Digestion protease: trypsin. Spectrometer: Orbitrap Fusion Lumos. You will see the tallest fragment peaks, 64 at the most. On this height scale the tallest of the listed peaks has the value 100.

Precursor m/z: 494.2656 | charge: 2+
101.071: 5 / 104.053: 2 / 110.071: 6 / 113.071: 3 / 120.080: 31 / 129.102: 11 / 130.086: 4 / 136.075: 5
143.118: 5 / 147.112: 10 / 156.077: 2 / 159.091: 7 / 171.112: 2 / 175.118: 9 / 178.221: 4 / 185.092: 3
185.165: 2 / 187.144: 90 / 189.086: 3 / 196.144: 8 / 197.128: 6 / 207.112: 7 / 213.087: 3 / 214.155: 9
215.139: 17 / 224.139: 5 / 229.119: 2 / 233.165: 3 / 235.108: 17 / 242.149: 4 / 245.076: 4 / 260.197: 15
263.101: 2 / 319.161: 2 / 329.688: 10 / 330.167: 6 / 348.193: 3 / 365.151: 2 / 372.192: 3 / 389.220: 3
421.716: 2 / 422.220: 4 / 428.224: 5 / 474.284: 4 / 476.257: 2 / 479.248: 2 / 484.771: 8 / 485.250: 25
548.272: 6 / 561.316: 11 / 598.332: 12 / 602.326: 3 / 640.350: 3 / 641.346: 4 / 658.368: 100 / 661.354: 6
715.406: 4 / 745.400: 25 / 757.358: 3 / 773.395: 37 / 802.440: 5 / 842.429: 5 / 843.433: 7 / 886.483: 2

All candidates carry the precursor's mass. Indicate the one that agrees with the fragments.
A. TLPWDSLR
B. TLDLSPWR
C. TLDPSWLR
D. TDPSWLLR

C, i.e. TLDPSWLR. Matched b and y ions: 4 for A, 7 for B, 9 for C and 2 for D.

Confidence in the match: 0.99
Annotation:
159.091 imm(W)
175.118 y1
185.092 int PS
187.144 a2
197.128 b2-H2O
213.087 int DP
215.139 b2
229.119 int LD
329.688 y5++
330.167 b3
474.284 y3
561.316 y4
641.346 y5-NH3
658.368 y5
773.395 y6
886.483 y7